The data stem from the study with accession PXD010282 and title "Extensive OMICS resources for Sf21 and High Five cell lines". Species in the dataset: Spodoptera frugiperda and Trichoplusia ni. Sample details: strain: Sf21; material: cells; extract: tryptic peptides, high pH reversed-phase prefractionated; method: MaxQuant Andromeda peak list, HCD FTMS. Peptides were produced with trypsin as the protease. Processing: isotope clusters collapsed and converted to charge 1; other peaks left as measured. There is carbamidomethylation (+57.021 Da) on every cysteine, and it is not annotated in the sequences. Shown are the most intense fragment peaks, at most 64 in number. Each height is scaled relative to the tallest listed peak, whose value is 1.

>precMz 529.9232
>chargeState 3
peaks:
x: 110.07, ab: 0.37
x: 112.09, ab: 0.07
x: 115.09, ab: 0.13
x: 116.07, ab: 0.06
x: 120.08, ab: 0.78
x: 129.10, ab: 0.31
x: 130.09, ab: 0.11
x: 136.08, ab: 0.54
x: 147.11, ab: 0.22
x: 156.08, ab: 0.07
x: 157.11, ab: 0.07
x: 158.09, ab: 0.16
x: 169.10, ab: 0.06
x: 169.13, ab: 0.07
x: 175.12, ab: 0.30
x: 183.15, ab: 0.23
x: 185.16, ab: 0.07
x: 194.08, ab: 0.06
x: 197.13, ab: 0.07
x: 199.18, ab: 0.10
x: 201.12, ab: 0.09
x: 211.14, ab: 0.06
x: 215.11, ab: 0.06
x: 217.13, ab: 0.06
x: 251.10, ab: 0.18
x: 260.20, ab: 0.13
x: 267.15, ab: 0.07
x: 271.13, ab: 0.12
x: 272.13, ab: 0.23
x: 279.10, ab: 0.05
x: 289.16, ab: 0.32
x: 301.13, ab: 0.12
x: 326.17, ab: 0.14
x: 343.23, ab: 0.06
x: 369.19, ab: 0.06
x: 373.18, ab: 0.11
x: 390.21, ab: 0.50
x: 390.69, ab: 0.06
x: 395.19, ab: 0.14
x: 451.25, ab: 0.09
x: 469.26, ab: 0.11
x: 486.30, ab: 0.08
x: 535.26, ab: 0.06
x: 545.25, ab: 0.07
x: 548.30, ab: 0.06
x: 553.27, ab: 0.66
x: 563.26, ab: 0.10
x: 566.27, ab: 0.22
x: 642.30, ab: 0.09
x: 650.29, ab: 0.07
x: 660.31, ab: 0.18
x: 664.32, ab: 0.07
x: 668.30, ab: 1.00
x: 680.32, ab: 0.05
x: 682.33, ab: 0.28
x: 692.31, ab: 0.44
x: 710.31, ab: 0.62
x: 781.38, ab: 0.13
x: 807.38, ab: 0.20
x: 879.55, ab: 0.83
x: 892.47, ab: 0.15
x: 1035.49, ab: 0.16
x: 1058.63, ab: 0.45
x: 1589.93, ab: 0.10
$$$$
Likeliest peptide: FFRN[+0.9840]GSPIDYTGGR [very strong]
Monoisotopic mass: 1586.7478 Da
Mass error: +0.0 ppm
Explained intensity: 55%
Bond coverage: 8 of 13
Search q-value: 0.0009
Precursor neutral mass: 1586.748 Da
Order taken from the database: F1-R3, G5-P7
Interpreted peaks: R-NH3 immonium 112.09 | F immonium 120.08 | Y immonium 136.08 | y1-H2O 157.11 | y1-NH3 158.09 | y1 175.12 | internal PI-CO 183.15 | internal PI 211.14 | y2-NH3 215.11 | internal DY-CO 251.10 | a2 267.15 | y3-NH3 272.13 | internal DY 279.10 | y3 289.16 | internal PID 326.17 | y4-NH3 373.18 | y4 390.21 | b7-H2O^2+ 395.19 | b3 451.25 | y5-H2O 535.26 | y5 553.27 | b4 566.27 | y6-H2O 650.29 | y6 668.30 | b6-H2O 692.31 | y7 781.38 | b7 807.38 | b9 1035.49